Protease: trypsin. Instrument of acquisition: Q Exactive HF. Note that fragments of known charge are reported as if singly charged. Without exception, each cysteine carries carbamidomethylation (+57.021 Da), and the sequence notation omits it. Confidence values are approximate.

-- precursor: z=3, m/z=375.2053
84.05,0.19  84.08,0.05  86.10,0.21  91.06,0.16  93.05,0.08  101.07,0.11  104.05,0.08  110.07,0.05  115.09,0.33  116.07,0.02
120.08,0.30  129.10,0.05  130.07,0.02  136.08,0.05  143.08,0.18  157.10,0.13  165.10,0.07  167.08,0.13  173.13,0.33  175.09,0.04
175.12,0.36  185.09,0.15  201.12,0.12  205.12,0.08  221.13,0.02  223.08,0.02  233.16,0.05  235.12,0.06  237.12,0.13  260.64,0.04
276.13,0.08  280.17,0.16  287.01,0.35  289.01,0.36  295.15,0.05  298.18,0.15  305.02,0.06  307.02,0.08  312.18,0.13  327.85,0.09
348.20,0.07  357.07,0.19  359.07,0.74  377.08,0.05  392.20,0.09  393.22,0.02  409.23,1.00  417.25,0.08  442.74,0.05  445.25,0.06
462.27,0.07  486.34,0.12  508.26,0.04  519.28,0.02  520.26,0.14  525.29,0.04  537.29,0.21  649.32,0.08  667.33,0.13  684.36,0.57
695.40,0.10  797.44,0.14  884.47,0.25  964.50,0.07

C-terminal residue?
R = arginine.

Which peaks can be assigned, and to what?
175.12,y1 +R
312.18,y2 +H
409.23,y3 +P
205.12,y3 2+
537.29,y4 +Q
684.36,y5 +F
797.44,y6 +L
884.47,y7 +S
442.74,y7 2+
327.85,y8 3+ +P
143.08,b2 +AA
295.15,y2-NH3
392.20,y3-NH3
519.28,y4-H2O
520.26,y4-NH3
260.64,y4-NH3 2+
667.33,y5-NH3
964.50,y8-NH3
115.09,a2
157.10,internal-PS-CO
167.08,internal-PS-H2O
173.13,internal-SL-CO
185.09,internal-PS
201.12,internal-SL
235.12,internal-PH
276.13,internal-FQ
280.17,internal-PSL-H2O
298.18,internal-PSL
348.20,internal-SLF
445.25,internal-PSLF
84.05,imm. Q-NH3
86.10,imm. L/I
101.07,imm. Q
110.07,imm. H
120.08,imm. F

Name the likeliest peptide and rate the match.
AAPSLFQPHR
Confidence in the match: secure